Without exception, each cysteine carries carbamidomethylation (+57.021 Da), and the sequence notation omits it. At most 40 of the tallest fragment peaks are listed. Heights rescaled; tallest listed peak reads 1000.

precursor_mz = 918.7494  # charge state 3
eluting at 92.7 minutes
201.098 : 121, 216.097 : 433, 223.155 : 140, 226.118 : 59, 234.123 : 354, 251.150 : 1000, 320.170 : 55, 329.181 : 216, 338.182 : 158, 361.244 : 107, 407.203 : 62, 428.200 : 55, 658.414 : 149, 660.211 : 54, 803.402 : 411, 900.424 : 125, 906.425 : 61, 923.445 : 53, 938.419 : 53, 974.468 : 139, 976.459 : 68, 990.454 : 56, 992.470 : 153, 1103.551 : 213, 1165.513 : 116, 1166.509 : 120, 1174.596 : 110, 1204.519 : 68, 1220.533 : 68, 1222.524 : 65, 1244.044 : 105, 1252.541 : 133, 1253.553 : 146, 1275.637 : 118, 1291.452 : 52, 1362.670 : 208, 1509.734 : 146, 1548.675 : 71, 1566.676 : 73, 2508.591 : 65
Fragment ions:
992.470 y9
1222.524 y11 +DD
1566.676 y14 +NMV
1165.513 y21^2
1252.541 y23^2 +SS
251.150 b2 +LH
338.182 b3 +S
923.445 b9
974.468 y9-18
1204.519 y11-18
1548.675 y14-18
1244.044 y23-17^2
320.170 b3-18
407.203 b4-18
223.155 a2
226.118 int. PQ
Proposed peptides: {"LHSSPQMAAQHNMVDDGSGGVEIW(diox)R": 0.35, "something unlisted": 0.65}

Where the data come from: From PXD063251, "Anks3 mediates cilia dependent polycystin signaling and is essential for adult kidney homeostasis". organism=Mus musculus. Anti-Anks3 immunoprecipitation with Protein G magnetic beads; SDS-PAGE, 75 kDa band excised, in-gel reduction, alkylation and trypsin digestion; nanoACQUITY C18 nanoLC, Orbitrap HCD MS/MS, label-free quantitation, triplicate injections. The sample: strain: Pkd1 flox/flox; Pax8rtTA; TetOCre; material: primary kidney cell culture; extract: anti-Anks3 immunoprecipitate, 75 kDa gel band. Proteins were proteolysed with trypsin. Instrument for these spectra: Q Exactive Plus.